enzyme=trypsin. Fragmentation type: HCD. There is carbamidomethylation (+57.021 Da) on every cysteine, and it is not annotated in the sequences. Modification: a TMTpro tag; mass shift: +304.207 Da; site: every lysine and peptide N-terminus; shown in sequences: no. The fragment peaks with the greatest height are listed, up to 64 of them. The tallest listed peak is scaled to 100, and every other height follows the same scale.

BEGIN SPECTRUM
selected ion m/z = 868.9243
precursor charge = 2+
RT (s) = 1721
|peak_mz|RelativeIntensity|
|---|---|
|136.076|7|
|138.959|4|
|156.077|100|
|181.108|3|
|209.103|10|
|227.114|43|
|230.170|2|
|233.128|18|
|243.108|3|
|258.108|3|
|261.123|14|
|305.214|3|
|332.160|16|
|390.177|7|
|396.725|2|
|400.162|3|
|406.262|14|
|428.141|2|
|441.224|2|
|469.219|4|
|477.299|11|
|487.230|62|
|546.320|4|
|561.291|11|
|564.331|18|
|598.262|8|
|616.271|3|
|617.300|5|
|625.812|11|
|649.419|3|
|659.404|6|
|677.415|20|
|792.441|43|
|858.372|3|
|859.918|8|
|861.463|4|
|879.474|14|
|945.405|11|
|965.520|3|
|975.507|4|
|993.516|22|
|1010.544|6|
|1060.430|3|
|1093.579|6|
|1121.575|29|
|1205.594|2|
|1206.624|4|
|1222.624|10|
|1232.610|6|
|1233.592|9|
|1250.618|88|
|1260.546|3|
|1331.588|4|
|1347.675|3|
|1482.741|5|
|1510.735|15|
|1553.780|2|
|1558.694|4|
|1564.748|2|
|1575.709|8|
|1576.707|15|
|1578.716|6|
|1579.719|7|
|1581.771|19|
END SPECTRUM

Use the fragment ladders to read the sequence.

The precursor ion at m/z 868.9243 carries charge 2+, so its neutral mass is 1735.834 Da.

y ladder, read from the C-terminal end, beginning with water plus a proton (19.018):
y1 156.077: +137.059 = H
y2 227.114: +71.037 = A
y3 390.177: +163.063 = Y
y4 487.230: +97.053 = P
y5 616.271: +129.041 = E
y7 858.372: +242.101 = a gap (could be N + Q, in either order)
y8 945.405: +87.033 = S
y9 1060.430: +115.025 = D
y11 1260.546: +200.116 = a gap (could be L/I + S, or T + V, in either order)
y12 1331.588: +71.042 = A
Last y -> MH+ (whole peptide): 405.25 = T with the terminal +304.21

b-ion series, N-terminus onward, starting at 1.007 (a proton):
b1 406.262: +405.255 = T with the terminal +304.21
b2 477.299: +71.037 = A
b3 564.331: +87.032 = S
b4 677.415: +113.084 = L/I
b5 792.441: +115.026 = D
b6 879.474: +87.033 = S
b7 993.516: +114.042 = N
b8 1121.575: +128.059 = Q
b9 1250.618: +129.043 = E
b10 1347.675: +97.057 = P
b11 1510.735: +163.060 = Y
b12 1581.771: +71.036 = A
Step from the last b ion to MH+ less water: 137.06 = H

TASIDSNQEPYAH matches; calculated mass 1735.834 Da. Telling L from I takes more than these masses.

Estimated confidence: 99%
Annotation:
ion	m/z
y1	156.08
y2	227.11
y3	390.18
y4	487.23
y5	616.27
y7	858.37
y8	945.41
y9	1060.43
y11	1260.55
y12	1331.59
b1	406.26
b2	477.30
b3	564.33
b4	677.42
b5	792.44
b6	879.47
b7	993.52
b8	1121.58
b9	1250.62
b10	1347.68
b11	1510.74
b12	1581.77
y2-H2O	209.10
y4-H2O	469.22
y5-H2O	598.26
b3-H2O	546.32
b4-H2O	659.40
b6-H2O	861.46
b7-H2O	975.51
b9-H2O	1232.61
b9-NH3	1233.59
b12-NH3	1564.75
a4	649.42
a7	965.52
a8	1093.58
a9	1222.62
a11	1482.74
a12	1553.78
precursor-H2O 2+	859.92
int. PY-CO	233.13
int. NQ	243.11
int. QE	258.11
int. PY	261.12
int. PYA	332.16
Imm-Y	136.08
tag ion	305.21